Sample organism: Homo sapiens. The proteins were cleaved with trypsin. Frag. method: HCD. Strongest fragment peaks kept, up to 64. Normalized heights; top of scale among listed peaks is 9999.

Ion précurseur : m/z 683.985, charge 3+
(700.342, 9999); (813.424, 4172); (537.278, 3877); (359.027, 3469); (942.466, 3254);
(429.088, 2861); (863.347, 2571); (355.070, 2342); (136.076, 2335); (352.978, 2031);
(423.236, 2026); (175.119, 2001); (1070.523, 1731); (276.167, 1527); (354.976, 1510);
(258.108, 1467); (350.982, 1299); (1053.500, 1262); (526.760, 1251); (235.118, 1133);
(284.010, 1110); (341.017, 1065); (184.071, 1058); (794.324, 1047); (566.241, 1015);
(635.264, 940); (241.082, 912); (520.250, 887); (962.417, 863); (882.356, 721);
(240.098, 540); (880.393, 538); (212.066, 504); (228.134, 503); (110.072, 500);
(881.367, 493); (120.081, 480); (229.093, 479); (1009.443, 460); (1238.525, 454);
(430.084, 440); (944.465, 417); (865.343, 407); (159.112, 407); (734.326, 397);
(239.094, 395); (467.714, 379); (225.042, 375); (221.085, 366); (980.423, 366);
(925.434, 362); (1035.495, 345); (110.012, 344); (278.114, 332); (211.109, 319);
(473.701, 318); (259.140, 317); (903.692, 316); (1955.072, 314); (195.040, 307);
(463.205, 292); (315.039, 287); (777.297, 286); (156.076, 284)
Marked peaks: y_1 +R = 175.119 | y_2 +T = 276.167 | y_3 +F = 423.236 | y_4 +N = 537.278 | y_5 +Y = 700.342 | y_6 +I = 813.424 | y_7 +E = 942.466 | y_8 +Q = 1070.523 | b_7 = 794.324 | b_8 +S = 881.367 | b_9 +V = 980.423 | y_2-NH3 = 259.140 | y_4-NH3 = 520.250 | y_7-NH3 = 925.434 | y_8-NH3 = 1053.500 | y_8-H2O++ = 526.760 | b_2-H2O = 212.066 | b_7-NH3 = 777.297 | b_8-H2O = 863.347 | b_9-H2O = 962.417 | VQ internal = 228.134 | PH internal = 235.118 | QE-H2O internal = 240.098 | QE internal = 258.108 | YN internal = 278.114 | H immonium = 110.072 | F immonium = 120.081 | Y immonium = 136.076
Candidates:
1. N(+0.98)NPHC(+57.02)GLSVQEIYNFTR 70%
2. NN(+0.98)PHC(+57.02)GLSVQEIYNFTR 30%
From protein: Forkhead box protein R2 (FOXR2, Q6PJQ5); Position in protein: 207-223; Measured neutral mass: 2048.933 Da